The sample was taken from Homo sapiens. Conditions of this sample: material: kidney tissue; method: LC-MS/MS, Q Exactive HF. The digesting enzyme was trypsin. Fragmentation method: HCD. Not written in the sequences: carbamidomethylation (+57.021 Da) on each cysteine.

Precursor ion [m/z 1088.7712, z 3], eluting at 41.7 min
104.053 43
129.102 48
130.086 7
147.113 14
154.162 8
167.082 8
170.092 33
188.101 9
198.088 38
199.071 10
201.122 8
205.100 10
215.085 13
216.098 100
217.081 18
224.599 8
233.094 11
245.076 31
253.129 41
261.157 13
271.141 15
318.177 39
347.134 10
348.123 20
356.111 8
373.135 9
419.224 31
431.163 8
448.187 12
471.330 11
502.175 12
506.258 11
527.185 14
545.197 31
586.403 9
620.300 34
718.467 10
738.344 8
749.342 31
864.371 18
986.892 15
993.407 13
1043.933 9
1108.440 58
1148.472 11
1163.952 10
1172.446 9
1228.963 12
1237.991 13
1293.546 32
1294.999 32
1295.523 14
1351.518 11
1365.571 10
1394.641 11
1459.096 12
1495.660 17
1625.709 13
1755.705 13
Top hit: GGTMTDLDEQEDESMETTGKDEDENSTGNK with an M+1 precursor (85%); alternatively another sequence or form (15%)
Mods: none | Molecular formula: C125H199N35O63S2 | Monoisotopic mass: 3262.2885 Da | Matched intensity: 70% | Cleavages seen: 17 of 29 | Species: Homo sapiens | Observed mass: 3263.292 Da (M+1 peak)
Ion assignments:
imm M: 104.053
y1-H2O: 129.102
y1-NH3: 130.086
y1: 147.113
a3: 188.101
b3-H2O: 198.088
internal TD-H2O: 199.071
internal TM-CO: 205.100
internal TM-H2O: 215.085
b3: 216.098
internal TD: 217.081
internal TM: 233.094
internal DE: 245.076
y2: 261.157
y3: 318.177
b4: 347.134
internal MTD: 348.123
internal DEQ: 373.135
y4: 419.224
b5: 448.187
internal DEQE: 502.175
y5: 506.258
b6-H2O: 545.197
y6: 620.300
y7: 749.342
y8: 864.371
y9: 993.407
y19(2+): 1043.933
y10: 1108.440
y21-NH3(2+): 1163.952
y12: 1293.546
y26(2+): 1459.096
y14: 1495.660
y16: 1755.705